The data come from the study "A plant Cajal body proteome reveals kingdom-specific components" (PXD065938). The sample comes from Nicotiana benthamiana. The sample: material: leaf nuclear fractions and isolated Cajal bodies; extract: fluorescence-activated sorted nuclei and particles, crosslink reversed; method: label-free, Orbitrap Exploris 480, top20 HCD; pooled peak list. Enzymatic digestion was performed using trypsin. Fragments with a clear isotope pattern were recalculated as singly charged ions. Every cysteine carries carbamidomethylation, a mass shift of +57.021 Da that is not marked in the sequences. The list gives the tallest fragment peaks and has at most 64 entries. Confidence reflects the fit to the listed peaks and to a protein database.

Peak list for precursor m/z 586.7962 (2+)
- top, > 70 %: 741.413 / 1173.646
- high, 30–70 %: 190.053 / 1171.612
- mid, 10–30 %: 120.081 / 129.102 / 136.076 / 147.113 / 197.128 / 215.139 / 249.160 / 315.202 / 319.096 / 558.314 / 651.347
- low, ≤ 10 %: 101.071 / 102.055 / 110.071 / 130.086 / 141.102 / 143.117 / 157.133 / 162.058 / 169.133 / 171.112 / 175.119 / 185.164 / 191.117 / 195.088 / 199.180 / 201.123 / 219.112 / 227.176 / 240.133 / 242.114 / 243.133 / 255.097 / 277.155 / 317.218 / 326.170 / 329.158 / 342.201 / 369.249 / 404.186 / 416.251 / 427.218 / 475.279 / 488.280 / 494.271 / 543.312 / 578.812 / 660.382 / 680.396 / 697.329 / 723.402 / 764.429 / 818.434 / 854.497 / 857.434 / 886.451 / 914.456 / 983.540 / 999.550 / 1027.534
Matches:
1. (+42.01)-M(+15.99)EIPVETPAK [0.99]
Elemental formula: C51H85N11O18S | Calculated mass: 1171.5795 Da | Explained intensity: 38% | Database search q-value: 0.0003
Peak assignments: y1 = 147.113, y3 = 315.202, y4 = 416.251, y7 = 741.413, y8 = 854.497, y9 = 983.540, b1 = 190.053, b2 = 319.096, y1-18 = 129.102, y1-17 = 130.086, y2-17 = 201.123, y7-18 = 723.402, b2-64 = 255.097, a1 = 162.058, a3 = 404.186, internal PVE = 326.170, internal PVET = 427.218, imm(E) = 102.055